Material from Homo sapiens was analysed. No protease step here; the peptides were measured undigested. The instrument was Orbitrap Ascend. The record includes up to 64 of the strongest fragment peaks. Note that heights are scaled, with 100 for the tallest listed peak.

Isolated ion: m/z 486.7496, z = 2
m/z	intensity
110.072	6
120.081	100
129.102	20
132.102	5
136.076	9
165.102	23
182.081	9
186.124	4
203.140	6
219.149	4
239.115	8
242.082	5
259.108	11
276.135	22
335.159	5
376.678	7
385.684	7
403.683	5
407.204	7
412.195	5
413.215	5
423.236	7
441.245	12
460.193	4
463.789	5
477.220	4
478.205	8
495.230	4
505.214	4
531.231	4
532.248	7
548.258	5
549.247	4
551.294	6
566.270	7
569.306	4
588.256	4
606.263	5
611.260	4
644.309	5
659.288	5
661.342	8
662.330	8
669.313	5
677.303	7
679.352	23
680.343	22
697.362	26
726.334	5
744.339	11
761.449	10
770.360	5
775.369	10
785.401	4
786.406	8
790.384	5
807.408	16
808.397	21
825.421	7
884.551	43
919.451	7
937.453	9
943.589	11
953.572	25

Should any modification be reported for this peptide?
No reportable modification.

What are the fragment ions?
imm. H 110.072, imm. F 120.081, y1+ 132.102, y2+ 203.140, HT internal 239.115, b2-NH3+ 259.108, b2+ 276.135, b5++ 335.159, b6-H2O++ 376.678, b6++ 385.684, b7-H2O++ 412.195, y7++ 413.215, y4-H2O+ 423.236, y4+ 441.245, QQHT internal 495.230, b4+ 532.248, y5-H2O+ 551.294, y5+ 569.306, b5+ 669.313, y6-H2O+ 679.352, y6-NH3+ 680.343, y6+ 697.362, b6+ 770.360, y7-H2O+ 807.408, y7-NH3+ 808.397, y7+ 825.421

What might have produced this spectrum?
FQQQHTAL
Assignment confidence: 0.99

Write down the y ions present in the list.
y1, y2, y4, y5, y6 and y7.

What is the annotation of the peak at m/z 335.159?
m/z 335.159 = b5++; the first 5 residues (FQQQH), charge 2+.